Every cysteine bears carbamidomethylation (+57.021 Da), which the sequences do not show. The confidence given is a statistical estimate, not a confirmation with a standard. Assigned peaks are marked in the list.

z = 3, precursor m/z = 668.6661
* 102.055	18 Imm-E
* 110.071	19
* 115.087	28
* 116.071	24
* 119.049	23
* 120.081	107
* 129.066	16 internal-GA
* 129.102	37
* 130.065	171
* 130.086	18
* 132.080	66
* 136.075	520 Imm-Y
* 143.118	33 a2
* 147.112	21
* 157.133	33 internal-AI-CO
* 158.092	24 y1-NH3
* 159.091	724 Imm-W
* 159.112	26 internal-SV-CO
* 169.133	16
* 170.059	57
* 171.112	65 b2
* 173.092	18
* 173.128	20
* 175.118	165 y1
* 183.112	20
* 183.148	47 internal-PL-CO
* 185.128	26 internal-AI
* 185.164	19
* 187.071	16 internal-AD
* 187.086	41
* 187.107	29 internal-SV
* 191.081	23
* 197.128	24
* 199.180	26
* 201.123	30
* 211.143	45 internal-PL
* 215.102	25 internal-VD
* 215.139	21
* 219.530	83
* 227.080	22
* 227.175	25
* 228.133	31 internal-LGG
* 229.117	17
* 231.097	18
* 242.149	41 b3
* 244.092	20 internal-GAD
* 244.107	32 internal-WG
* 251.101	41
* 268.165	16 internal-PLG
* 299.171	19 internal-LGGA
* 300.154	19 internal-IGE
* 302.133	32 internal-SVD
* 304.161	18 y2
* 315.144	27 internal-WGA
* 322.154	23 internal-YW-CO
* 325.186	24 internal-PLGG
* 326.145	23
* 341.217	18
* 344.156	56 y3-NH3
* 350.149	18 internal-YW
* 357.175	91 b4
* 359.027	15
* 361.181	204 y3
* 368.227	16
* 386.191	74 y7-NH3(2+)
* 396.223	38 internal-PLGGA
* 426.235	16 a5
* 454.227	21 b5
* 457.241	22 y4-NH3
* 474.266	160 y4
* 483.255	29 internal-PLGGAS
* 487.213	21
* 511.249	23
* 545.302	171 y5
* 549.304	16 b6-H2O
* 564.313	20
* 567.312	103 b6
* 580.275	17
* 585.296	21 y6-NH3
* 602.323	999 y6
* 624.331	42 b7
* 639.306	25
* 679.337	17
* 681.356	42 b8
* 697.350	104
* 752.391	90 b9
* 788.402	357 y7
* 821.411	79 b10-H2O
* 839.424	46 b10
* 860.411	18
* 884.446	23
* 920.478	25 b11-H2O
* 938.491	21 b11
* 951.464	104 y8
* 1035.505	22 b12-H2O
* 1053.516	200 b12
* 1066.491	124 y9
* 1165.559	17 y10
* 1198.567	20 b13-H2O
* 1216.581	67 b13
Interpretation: IGADPLGGASVDYWGAIGER
Match probability: 99%
Calculated mass: 2002.9749 Da
Mass error: +0.8 ppm
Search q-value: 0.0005
Observed mass: 2002.976 Da

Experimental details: The sample: organism: Homo sapiens; material: ancient dental calculus; protein fraction: insoluble (GuHCl). Digestion: trypsin.